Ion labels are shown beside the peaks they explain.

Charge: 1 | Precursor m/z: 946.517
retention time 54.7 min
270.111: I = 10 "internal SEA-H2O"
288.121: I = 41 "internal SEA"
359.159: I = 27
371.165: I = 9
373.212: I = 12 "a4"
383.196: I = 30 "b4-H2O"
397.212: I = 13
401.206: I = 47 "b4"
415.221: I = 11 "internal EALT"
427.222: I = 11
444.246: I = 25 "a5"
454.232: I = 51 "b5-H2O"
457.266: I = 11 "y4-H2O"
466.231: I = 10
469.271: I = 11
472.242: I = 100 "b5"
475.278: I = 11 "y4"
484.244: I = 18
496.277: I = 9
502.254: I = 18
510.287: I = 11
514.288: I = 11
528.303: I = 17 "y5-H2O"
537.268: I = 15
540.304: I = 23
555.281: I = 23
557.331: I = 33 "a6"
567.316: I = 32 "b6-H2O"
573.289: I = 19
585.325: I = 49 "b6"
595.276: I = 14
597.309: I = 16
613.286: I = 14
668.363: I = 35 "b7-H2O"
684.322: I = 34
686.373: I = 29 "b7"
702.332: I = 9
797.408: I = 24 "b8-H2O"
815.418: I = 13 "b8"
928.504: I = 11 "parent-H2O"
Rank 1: ALSEALTEL
Estimated probability: 99%
Theoretical neutral mass: 945.5019 Da | Bonds covered: 5 of 8 | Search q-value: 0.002 | Organism: Homo sapiens | Precursor neutral mass: 945.510 Da

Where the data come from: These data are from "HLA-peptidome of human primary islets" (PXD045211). This sample is of Homo sapiens origin. Experimental condition: material: pancreatic islets; clinical group: non-diabetic donor; treatment: none (untreated); extract: HLA class I-bound peptides (W6/32 immunoprecipitation). The peptides were measured without protease digestion. Run on timsTOF SCP.